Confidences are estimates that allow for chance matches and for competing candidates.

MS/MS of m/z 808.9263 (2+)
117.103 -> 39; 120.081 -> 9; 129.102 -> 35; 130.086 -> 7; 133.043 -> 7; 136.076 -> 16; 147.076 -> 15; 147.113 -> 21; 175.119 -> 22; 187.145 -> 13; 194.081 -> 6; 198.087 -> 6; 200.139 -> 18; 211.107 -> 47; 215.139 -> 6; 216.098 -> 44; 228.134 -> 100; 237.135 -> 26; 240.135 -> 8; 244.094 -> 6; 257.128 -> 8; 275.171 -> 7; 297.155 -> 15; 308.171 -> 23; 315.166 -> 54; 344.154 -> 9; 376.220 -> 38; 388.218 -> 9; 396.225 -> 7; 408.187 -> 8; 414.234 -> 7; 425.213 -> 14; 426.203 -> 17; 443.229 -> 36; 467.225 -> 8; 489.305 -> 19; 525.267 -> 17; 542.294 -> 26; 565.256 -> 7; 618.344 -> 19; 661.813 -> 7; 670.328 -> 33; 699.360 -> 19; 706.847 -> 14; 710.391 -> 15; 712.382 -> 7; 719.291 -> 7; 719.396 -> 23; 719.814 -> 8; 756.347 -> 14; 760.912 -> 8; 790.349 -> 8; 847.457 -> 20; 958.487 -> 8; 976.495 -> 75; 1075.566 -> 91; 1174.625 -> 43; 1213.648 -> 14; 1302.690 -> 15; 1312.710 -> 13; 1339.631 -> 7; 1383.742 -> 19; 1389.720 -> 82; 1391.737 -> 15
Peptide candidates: {"VQSQVVEQTELTQK": "99%"}
Mods: none
Elemental formula: C68H117N19O26
Monoisotopic mass: 1615.8417 Da
Precursor error: -2.3 ppm
Matched intensity: 68%
Bonds covered: 12 of 13
Protein match: Ankyrin repeat protein 3 (GL50803_006082, A8BR68)
Protein positions: 815-828
Species: Giardia intestinalis
Stretches of unproven order: V1-Q2
Explained peaks: {"y1-H2O": 129.10, "y1-NH3": 130.09, "y1": 147.11, "LT-CO internal": 187.15, "QS-H2O internal": 198.09, "a2": 200.14, "b2-NH3": 211.11, "LT internal": 215.14, "QS internal": 216.10, "b2": 228.13, "y2": 275.17, "b3-H2O": 297.16, "b3": 315.17, "QSQ internal": 344.15, "y3": 376.22, "SQVV internal": 414.23, "b4-H2O": 425.21, "b4-NH3": 426.20, "b4": 443.23, "y4": 489.31, "b5-NH3": 525.27, "b5": 542.29, "y5": 618.34, "y6": 719.40, "y7": 847.46, "y8-H2O": 958.49, "y8": 976.50, "y9": 1075.57, "y10": 1174.63, "y11": 1302.69, "y12": 1389.72}

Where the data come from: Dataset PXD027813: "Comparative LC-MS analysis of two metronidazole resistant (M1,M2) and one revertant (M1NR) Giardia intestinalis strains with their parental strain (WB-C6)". Sampled organism(s): Giardia lamblia ATCC 50803. Experimental condition: material: trophozoite cells; medium: TYI-S-33; strain: WB-C6; genotype: parental, metronidazole sensitive. The enzyme used for digestion was trypsin. Which instrument and fragmentation? Q Exactive Plus and HCD.